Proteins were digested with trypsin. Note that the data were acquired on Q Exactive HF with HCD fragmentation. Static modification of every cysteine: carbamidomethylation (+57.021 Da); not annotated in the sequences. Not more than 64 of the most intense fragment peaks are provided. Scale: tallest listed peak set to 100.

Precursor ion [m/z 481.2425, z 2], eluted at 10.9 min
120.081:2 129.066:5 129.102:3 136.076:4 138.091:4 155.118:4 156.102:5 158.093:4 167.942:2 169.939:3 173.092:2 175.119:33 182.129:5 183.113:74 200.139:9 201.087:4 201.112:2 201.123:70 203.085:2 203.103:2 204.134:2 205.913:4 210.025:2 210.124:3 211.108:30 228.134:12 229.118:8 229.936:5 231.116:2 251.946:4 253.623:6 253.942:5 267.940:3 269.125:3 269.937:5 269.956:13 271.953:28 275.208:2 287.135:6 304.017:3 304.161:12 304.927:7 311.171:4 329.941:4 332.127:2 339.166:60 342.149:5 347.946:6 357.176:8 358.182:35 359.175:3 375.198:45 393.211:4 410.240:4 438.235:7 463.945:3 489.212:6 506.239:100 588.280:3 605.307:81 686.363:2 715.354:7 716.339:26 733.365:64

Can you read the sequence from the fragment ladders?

Precursor at m/z 481.2425 and 2+, hence neutral mass 960.470 Da.

The y ladder begins at 19.018 (water plus a proton) and is read from the C-terminus:
y1 175.119: +156.101 = R
y2 304.161: +129.042 = E
y3 375.198: +71.037 = A
y4 506.239: +131.041 = M
y5 605.307: +99.068 = V
y6 733.365: +128.058 = Q
Subtracting the last y ion from MH+: 228.11 = a gap that fits D + L/I, or E + V, or M + P (order open)

Beginning at a proton (1.007), read the b ions from the N-terminus:
b2 229.118: +228.111 = a gap that fits D + L/I, or E + V, or M + P (order open)
b3 357.176: +128.058 = Q

The steps fix {228.111}QVMAER, where a mass stands for residues that they leave open.

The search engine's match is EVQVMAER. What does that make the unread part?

Gap 228.111 -> EV (228.111)
Whole peptide: calculated 960.470 Da, measured 960.470.

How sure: 99%
Ions assigned:
ion	m/z
y1-NH3	158.09
AE-CO internal	173.09
y1	175.12
VQ-CO internal	200.14
AE internal	201.09
a2	201.12
MA internal	203.09
b2-H2O	211.11
VQ internal	228.13
b2	229.12
VM internal	231.12
y4²⁺	253.62
y2-NH3	287.14
y2	304.16
MAE internal	332.13
b3-H2O	339.17
b3	357.18
y6-H2O²⁺	358.18
QVM internal	359.18
y3	375.20
b4-H2O	438.24
y4-NH3	489.21
y4	506.24
y5-NH3	588.28
y5	605.31
y6-H2O	715.35
y6-NH3	716.34
y6	733.37